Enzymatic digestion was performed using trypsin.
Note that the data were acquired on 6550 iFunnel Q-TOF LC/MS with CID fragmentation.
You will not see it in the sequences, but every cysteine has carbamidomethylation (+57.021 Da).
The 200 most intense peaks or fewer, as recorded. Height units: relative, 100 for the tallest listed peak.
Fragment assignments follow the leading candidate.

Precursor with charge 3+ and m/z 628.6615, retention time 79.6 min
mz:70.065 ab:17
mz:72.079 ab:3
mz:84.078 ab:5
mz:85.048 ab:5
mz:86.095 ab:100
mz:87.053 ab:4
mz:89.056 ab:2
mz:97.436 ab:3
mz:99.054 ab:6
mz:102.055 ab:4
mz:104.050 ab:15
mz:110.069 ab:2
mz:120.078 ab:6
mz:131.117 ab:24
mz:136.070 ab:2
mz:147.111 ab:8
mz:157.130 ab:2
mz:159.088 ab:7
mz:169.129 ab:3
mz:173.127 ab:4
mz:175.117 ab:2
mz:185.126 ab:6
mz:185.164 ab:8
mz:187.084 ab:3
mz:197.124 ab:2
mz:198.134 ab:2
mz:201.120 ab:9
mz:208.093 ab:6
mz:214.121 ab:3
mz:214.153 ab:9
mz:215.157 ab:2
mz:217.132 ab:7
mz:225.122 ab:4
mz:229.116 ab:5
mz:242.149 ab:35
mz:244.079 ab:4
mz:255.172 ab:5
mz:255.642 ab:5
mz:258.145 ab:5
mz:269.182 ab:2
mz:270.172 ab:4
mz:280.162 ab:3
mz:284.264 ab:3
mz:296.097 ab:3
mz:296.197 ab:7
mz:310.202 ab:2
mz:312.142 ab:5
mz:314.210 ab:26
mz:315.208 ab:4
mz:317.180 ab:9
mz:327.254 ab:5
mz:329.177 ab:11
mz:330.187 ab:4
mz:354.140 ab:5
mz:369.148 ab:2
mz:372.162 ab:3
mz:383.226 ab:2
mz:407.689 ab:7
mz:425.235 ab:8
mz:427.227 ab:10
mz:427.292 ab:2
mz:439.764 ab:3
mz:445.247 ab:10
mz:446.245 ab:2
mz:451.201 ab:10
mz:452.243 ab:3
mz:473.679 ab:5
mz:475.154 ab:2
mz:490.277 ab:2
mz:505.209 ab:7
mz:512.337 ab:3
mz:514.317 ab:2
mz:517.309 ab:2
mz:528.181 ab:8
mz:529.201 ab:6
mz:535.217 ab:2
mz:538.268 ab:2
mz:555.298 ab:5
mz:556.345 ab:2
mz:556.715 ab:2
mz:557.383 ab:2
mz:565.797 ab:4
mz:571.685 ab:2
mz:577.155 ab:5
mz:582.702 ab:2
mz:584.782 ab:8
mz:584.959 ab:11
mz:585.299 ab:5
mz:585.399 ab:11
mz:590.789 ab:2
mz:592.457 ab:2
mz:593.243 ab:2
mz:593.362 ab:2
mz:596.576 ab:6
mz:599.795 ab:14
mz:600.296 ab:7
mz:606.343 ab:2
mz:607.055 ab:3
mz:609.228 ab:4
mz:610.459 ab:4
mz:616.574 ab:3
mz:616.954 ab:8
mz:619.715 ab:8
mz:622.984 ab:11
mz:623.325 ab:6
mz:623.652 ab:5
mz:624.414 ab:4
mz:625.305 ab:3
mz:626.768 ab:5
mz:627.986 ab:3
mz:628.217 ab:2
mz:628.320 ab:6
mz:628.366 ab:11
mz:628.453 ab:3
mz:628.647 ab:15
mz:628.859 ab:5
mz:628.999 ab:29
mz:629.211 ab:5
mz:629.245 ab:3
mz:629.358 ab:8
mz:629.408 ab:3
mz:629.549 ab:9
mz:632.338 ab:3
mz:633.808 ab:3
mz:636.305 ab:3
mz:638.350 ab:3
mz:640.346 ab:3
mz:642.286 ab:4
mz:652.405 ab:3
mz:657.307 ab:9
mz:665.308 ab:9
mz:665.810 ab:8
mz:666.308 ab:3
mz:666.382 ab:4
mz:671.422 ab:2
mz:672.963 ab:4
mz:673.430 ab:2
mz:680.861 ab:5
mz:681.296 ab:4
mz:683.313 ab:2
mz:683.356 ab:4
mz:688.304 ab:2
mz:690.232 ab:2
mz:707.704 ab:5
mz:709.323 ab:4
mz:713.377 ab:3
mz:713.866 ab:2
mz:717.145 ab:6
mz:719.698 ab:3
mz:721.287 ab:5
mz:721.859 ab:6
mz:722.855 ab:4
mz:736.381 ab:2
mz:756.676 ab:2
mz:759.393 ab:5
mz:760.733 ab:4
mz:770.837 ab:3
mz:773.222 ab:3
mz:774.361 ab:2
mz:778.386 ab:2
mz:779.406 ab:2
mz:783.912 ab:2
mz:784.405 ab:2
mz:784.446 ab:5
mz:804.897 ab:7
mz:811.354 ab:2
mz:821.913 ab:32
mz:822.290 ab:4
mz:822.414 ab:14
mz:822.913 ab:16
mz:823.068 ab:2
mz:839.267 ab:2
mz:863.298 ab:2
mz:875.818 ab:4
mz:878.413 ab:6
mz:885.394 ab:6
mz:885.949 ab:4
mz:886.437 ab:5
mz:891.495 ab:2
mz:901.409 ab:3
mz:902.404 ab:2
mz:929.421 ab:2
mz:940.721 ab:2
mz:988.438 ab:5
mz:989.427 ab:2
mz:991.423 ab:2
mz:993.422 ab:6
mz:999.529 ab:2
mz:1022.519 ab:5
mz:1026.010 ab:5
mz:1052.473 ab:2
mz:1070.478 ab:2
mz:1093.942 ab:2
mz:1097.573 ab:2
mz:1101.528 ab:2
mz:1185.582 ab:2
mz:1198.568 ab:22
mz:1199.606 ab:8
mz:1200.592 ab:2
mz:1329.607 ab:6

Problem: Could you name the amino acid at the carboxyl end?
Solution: K (lysine).

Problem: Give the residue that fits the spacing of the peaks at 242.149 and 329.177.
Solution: Gap of 87.028 observed, consistent with residue mass 87.032 for serine (S).

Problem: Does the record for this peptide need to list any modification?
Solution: None.

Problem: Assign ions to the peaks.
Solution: 147.111 y1, 255.642 y4^2, 901.409 y7, 451.201 y7^2, 988.438 y8, 1101.528 y9, 1198.568 y10, 599.795 y10^2, 1329.607 y11, 665.308 y11^2, 721.859 y12^2, 778.386 y13^2, 821.913 y14^2, 885.949 y15^2, 242.149 b2, 329.177 b3, 804.897 b14^2, 258.145 y2-H2O, 590.789 y10-H2O^2, 225.122 b2-NH3, 425.235 b4-NH3, 214.153 a2, 622.984 prec-NH3^3, 173.127 SI-CO internal, 201.120 SI internal, 445.247 SILM internal, 529.201 EFDH internal, 70.065 immonium P, 86.095 immonium L/I, 102.055 immonium E, 104.050 immonium M, 110.069 immonium H, 120.078 immonium F, 215.157 a2 isotope, 600.296 y10^2 isotope, 623.325 prec-NH3^3 isotope, 665.810 y11^2 isotope, 666.308 y11^2 2nd isotope, 822.414 y14^2 isotope, 822.913 y14^2 2nd isotope, 902.404 y7 isotope

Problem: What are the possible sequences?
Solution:
#1 LQSILMPLSEFDHPEK: 0.99

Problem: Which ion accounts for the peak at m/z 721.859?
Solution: The ion y12^2 gives the peak at m/z 721.859; it corresponds to the last 12 residues (LMPLSEFDHPEK), charge 2+.

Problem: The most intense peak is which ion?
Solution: Peak at m/z 86.095, assigned immonium L/I: the immonium ion of leucine or isoleucine.

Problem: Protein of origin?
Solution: Ferritin (L484_006935, W9QDL9, Morus notabilis), residues 158 to 173.

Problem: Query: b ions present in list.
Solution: b2, b3 and b14.